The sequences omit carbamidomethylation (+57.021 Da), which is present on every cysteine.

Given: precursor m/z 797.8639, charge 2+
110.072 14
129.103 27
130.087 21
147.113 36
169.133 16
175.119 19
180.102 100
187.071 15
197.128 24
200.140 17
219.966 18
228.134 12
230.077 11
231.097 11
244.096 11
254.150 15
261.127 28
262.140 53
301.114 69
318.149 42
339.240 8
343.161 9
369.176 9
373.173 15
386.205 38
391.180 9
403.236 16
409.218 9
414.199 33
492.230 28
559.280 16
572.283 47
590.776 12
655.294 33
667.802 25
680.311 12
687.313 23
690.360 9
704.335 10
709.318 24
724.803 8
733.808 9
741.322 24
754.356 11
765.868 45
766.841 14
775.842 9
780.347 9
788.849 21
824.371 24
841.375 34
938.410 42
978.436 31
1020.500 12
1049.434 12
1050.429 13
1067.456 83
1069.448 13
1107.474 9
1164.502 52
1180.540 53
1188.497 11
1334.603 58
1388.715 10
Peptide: LM[Oxidation]GLGEHWYTEDK
ID confidence: 0.99
Mods: oxidation on M2
Matched intensity: 44%
Bonds covered: 12 of 12
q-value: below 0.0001
Protein's organism: Drosophila melanogaster
Observed mass: 1593.713 Da
Order taken from the database: none
Assignments: 110.07 H immonium; 129.10 y_1-H2O; 130.09 y_1-NH3; 147.11 y_1; 197.13 b_2-CH4SO; 228.13 internal-GLG; 254.15 b_3-CH4SO; 261.13 b_2; 262.14 y_2; 318.15 b_3; 373.17 y_3-H2O; 391.18 y_3; 492.23 y_4; 655.29 y_5; 667.80 y_11^2+; 690.36 b_7-CH4SO; 709.32 y_12-CH4SO^2+; 741.32 y_12^2+; 754.36 b_7; 765.87 precursor-CH4SO^2+; 841.38 y_6; 978.44 y_7; 1107.47 y_8; 1164.50 y_9; 1334.60 y_11

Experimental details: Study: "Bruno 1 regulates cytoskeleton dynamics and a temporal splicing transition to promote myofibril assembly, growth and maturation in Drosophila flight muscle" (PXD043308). Species sampled: Drosophila melanogaster. Recorded for this sample: material: flight muscle. Cleavage enzyme: trypsin. Acquisition details: instrument Q Exactive HF, fragmentation HCD.